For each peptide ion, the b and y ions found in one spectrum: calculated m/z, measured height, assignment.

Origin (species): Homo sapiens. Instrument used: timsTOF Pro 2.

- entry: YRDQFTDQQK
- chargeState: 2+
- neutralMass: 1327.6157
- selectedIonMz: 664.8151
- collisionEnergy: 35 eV
(435.1987,91)[b3]  (619.3046,44)[y5]
(710.3256,85)[b5]  (766.3730,100)[y6]
(894.4316,51)[y7]  (926.4003,60)[b7]
(1054.4589,67)[b8]  (1182.5175,41)[b9]

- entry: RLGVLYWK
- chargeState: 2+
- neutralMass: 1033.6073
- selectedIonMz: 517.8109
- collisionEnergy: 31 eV
(333.1921,68)[y2]  (426.2823,7)[b4]
(496.2554,68)[y3]  (539.3664,66)[b5]
(609.3395,35)[y4]  (702.4297,100)[b6]
(765.4294,33)[y6]  (888.5090,76)[b7]

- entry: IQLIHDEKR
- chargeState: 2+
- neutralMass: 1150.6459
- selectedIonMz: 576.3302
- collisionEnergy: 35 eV
(242.1499,63)[b2]  (355.2340,54)[b3]
(432.2565,43)[y3]  (547.2834,22)[y4]
(605.3770,100)[b5]  (684.3423,68)[y5]
(797.4265,55)[y6]  (849.4465,53)[b7]
(910.5105,69)[y7]  (977.5414,52)[b8]
(1038.5691,69)[y8]

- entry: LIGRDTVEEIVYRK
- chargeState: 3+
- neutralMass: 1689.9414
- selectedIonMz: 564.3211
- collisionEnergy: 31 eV
(283.1765,39)[y4^2]  (303.2139,42)[y2]
(440.2980,39)[b4]  (442.7455,42)[b8^2]
(466.2773,63)[y3]  (468.7611,30)[y7^2]
(507.2668,41)[b9^2]  (555.3250,26)[b5]
(563.8088,35)[b10^2]  (565.3456,28)[y4]
(626.3326,22)[y10^2]  (656.3726,32)[b6]
(678.4297,76)[y5]  (732.8939,100)[y12^2]
(755.4410,50)[b7]  (772.9252,31)[b13^2]
(789.4359,49)[y13^2]  (807.4723,82)[y6]
(884.4836,59)[b8]  (936.5149,27)[y7]
(1013.5262,44)[b9]  (1035.5834,12)[y8]
(1126.6102,21)[b10]

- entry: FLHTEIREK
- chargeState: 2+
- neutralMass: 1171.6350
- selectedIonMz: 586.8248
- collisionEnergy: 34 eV
(398.2187,14)[b3]  (499.2664,48)[b4]
(545.3406,38)[y4]  (628.3090,26)[b5]
(674.3832,34)[y5]  (775.4308,100)[y6]
(912.4897,47)[y7]  (1026.5367,56)[b8]

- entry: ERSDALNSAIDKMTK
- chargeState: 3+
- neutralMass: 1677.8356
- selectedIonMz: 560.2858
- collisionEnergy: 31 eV
(379.2010,42)[y3]  (403.7257,49)[y7^2]
(488.2100,100)[b4]  (507.2959,43)[y4]
(559.2471,38)[b5]  (560.8052,95)[y10^2]
(622.3229,74)[y5]  (672.3311,38)[b6]
(735.4069,45)[y6]  (786.3741,34)[b7]
(806.4440,37)[y7]  (873.4061,17)[b8]
(893.4761,39)[y8]  (944.4432,19)[b9]
(1007.5190,33)[y9]  (1057.5272,56)[b10]
(1172.5542,50)[b11]